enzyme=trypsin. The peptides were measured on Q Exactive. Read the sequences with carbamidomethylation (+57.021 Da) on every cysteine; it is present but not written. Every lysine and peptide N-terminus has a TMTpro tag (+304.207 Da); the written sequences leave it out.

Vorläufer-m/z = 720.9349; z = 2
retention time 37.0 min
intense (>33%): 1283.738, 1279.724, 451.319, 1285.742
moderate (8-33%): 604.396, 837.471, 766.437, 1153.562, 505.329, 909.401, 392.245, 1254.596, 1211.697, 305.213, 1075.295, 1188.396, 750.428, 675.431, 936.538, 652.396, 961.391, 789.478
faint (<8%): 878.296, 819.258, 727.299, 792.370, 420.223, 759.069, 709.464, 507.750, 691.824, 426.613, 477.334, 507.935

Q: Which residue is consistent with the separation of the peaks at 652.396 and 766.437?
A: The separation is 114.041, consistent with asparagine (N) at residue mass 114.043.

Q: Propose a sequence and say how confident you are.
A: {"SIVANSNK": "99%"}

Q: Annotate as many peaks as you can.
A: cleaved tag (305.213) | b1 (392.245) | y1 (451.319) | a2 (477.334) | b2 (505.329) | b3 (604.396) | y3 (652.396) | b4 (675.431) | y4 (766.437) | b5 (789.478) | y5 (837.471) | y6 (936.538)

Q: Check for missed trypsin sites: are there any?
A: Zero.

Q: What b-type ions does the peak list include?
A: b1, b2, b3, b4 and b5.

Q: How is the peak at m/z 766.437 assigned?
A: m/z 766.437 corresponds to y4, i.e. the last 4 residues (NSNK), charge 1+.